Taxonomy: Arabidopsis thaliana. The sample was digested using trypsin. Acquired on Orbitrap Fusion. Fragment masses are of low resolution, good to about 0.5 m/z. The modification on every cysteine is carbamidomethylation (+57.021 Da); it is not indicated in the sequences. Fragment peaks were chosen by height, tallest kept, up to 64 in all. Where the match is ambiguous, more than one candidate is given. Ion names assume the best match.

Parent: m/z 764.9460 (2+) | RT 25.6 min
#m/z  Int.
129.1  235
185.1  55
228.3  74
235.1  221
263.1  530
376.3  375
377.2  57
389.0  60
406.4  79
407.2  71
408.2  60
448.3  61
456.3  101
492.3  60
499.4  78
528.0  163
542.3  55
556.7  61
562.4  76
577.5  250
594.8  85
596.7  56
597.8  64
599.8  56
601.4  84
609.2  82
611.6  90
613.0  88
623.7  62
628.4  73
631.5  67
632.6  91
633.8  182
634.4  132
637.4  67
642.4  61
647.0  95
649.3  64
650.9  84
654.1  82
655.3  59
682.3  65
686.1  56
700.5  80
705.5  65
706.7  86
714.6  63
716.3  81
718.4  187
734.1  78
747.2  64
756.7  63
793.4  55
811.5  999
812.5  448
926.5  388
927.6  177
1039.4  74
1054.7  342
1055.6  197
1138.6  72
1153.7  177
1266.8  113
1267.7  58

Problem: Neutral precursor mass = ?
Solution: (m/z − 1.00728) × 2 = 1527.877 Da.

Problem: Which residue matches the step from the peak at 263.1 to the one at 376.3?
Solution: The two peaks differ by 113.2; this matches leucine or isoleucine (L/I), residue mass 113.1.

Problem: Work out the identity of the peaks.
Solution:
499.4 y4
714.6 y6 +SK
811.5 y7 +P
406.4 y7++
926.5 y8 +D
1054.7 y9 +K
528.0 y9++
1153.7 y10 +V
577.5 y10++
1266.8 y11 +L
633.8 y11++
263.1 b2 +YV
376.3 b3 +L
718.4 b6 +VKD
628.4 b11++
793.4 y7-H2O
700.5 b6-H2O
235.1 a2
377.2 b3 iso1
812.5 y7 iso1
927.6 y8 iso1
1055.6 y9 iso1
1267.7 y11 iso1

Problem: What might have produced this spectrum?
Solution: YVLVKDPSKPQVR - 0.99

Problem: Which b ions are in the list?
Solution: b2, b3, b6 and b11.

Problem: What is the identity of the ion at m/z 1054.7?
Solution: The identity of the m/z 1054.7 peak is y9: the last 9 residues (KDPSKPQVR), charge 1+.

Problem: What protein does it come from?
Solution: Eukaryotic translation initiation factor 3 subunit D (TIF3D1, P56820), residues 525 to 537; the same sequence is also encoded elsewhere (other genes: 4).

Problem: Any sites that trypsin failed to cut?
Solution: Uncut after K5; total 1.